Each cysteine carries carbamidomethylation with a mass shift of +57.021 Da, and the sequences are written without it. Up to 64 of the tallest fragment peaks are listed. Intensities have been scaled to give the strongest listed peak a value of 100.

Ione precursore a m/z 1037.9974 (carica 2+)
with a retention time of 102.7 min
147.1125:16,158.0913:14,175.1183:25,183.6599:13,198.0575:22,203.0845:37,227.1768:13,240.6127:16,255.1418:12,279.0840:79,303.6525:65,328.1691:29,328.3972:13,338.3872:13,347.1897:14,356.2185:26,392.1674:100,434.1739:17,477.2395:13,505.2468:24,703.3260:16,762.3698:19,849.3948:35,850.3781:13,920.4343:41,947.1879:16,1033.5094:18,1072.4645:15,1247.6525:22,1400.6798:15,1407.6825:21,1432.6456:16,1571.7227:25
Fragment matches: 147.1125 -> y1+, 227.1768 -> IL internal, 279.0840 -> b2+, 328.1691 -> b3-CH4SO+, 347.1897 -> y3+, 392.1674 -> b3+, 505.2468 -> b4+, 762.3698 -> y7+, 849.3948 -> y8+, 920.4343 -> y9+, 1033.5094 -> y10+, 1247.6525 -> y12+, 1407.6825 -> y13+
Leading candidate: M(ox)MILYCTLLASAQSEAEK
Reliability: toss-up, 55%
Competing matches: MM(ox)ILYCTLLASAQSEAEK [toss-up, 45%]
Localization is not certain.
Protein: U5 small nuclear ribonucleoprotein 200 kDa helicase (SNRNP200, O75643); Residues: 326-343

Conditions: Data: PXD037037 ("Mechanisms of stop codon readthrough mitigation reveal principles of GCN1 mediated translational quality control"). The study's record names Caenorhabditis elegans and Homo sapiens. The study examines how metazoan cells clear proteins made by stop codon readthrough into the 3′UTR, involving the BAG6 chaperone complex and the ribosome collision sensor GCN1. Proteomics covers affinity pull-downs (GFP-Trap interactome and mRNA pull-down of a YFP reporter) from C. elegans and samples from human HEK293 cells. Proteins were digested with trypsin. Instrument: Q Exactive HF; fragmentation: HCD.